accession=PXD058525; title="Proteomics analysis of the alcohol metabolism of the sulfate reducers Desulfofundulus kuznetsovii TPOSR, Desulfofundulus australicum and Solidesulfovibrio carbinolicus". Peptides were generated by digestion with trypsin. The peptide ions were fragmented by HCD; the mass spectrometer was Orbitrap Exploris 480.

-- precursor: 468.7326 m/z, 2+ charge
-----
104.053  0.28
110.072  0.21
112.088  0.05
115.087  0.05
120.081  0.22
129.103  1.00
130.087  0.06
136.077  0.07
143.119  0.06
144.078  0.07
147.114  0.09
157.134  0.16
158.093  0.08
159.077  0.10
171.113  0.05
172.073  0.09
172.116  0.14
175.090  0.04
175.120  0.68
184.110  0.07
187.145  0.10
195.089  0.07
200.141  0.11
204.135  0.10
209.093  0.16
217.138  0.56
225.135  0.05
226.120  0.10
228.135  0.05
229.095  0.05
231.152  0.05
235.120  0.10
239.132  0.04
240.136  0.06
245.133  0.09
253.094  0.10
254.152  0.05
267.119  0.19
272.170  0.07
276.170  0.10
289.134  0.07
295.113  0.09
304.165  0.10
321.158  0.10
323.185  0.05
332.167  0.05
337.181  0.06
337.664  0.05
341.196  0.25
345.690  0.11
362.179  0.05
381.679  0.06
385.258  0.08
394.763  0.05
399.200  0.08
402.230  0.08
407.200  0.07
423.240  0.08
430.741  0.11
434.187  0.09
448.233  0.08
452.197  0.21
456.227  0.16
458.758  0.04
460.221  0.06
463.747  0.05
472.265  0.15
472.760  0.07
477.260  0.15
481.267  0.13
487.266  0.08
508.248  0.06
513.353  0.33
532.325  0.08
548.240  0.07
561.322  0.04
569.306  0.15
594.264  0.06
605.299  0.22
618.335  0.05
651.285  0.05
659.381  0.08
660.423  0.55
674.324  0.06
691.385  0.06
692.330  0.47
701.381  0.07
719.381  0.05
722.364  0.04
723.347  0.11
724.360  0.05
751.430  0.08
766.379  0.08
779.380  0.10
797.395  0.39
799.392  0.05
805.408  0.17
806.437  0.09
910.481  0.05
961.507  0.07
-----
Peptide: MLSPTMEK
Match confidence: near certain
Other candidates: n/a
PTMs: none; Elemental formula: C39H69N9O13S2; Monoisotopic mass: 935.4456 Da; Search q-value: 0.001; Protein: Ferritin (C3Y92_07995, A0A4P6HJX0)
Matched peaks: {"y1-H2O": 129.103, "a2": 217.138, "y6": 692.330, "imm. M": 104.053, "y5": 605.299, "y7": 805.408, "a3": 304.165, "b2": 245.133, "y1": 147.114, "y3": 407.200, "y4": 508.248, "y1-NH3": 130.087, "p-NH3++": 460.221, "y6-H2O": 674.324, "b3": 332.167, "y6-H2O++": 337.664}